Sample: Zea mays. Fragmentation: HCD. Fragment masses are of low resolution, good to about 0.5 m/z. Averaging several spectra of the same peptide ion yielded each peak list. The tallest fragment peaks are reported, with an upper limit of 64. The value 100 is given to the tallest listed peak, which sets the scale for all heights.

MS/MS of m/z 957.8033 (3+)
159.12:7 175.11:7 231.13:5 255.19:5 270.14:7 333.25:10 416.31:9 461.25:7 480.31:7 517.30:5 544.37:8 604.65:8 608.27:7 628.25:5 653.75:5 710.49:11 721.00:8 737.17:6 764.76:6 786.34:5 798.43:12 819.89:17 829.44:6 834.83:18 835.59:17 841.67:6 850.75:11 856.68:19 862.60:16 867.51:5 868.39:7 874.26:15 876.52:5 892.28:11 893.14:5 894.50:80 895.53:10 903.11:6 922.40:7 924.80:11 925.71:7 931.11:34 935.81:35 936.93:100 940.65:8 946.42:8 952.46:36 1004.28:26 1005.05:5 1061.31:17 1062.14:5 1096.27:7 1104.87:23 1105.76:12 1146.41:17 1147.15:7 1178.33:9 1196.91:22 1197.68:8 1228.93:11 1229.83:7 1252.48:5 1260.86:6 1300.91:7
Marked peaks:
175.11 → y1 +R
710.49 → y8
721.00 → y14²⁺
834.83 → y16²⁺ +QV
892.28 → y17²⁺ +D
935.81 → y18²⁺ +S
1004.28 → y19²⁺ +H
1061.31 → y20²⁺ +N
1104.87 → y21²⁺ +S
1178.33 → y22²⁺ +M(+15.99)
1228.93 → y23²⁺ +T
416.31 → b4
517.30 → b5 +T
894.50 → b16²⁺
270.14 → b3-H2O
159.12 → immonium W
First choice: TSVQTM(+15.99)SNHSDQVWAVAFRPPGGAGVR
Chance of being right: 99%
Other candidates: none found
Formula: C123H191N39O39S | Matched intensity: 34% | Bonds covered: 12 of 26